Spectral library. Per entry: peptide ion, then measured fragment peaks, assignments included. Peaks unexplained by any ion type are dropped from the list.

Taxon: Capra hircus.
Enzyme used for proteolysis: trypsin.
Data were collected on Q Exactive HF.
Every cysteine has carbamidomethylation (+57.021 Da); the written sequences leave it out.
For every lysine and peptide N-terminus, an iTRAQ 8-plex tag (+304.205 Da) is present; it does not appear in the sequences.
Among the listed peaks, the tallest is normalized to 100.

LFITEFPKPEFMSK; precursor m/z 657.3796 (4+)
102.055|24 "Imm-E"
199.108|14 "internal-PE-28"
227.103|30 "internal-PE"
231.098|13 "internal-TE"
305.210|29 "cleaved tag"
374.171|18 "internal-EFP"
390.304|9 "a1"
418.292|100 "b1"
451.314|23 "y1"
530.358|15 "internal-PK"
538.348|32 "y2"
565.360|94 "b2"
669.381|11 "y3"
678.440|28 "b3"
761.488|25 "b4-18"
786.456|22 "y8^2"
816.458|11 "y4"
908.536|22 "b5"
1042.548|28 "y6"
How sure: firm, 99%

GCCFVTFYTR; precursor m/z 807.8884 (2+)
112.087|17 "Imm-R-17"
133.043|30 "Imm-C(cam)"
136.075|43 "Imm-Y"
158.093|15 "y1-17"
175.119|100 "y1"
259.140|24 "y2-17"
276.166|20 "y2"
362.230|37 "b1"
422.204|23 "y3-17"
439.230|17 "y3"
586.296|20 "y4"
682.289|28 "b3"
687.353|35 "y5"
786.412|17 "y6"
801.370|32 "a4"
829.355|33 "b4"
928.427|21 "b5"
933.483|16 "y7"
1011.467|28 "b6-18"
1029.472|16 "b6"
1093.516|23 "y8"
How sure: firm, 99%